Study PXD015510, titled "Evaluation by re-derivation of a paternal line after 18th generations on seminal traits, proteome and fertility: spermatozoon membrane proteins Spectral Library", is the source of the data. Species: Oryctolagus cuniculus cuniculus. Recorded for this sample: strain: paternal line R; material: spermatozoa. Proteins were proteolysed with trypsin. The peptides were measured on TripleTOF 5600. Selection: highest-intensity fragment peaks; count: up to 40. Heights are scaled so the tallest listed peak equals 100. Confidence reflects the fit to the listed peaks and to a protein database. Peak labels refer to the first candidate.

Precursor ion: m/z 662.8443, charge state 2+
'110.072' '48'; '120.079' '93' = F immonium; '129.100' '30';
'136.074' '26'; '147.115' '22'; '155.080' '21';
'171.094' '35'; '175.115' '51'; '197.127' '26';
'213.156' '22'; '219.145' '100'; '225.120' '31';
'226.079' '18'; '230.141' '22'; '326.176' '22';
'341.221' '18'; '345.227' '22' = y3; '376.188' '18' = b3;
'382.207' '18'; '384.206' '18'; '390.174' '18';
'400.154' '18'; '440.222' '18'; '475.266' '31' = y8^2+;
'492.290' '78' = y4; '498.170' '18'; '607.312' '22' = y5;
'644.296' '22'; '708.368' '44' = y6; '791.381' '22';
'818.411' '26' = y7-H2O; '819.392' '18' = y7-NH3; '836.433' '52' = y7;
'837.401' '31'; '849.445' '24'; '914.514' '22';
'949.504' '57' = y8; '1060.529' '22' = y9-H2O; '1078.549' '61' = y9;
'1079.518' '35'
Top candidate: FVELQTDFGLR (confidence 99%)
Molecular formula: C61H93N15O18
Calculated monoisotopic mass: 1323.6823 Da
Error: -6.2 ppm
Share of listed intensity explained: 42%
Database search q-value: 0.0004
Protein: Zonadhesin (ZAN, P57999)
Organism: Oryctolagus cuniculus
Order taken from the database: F1-V2, G9-R11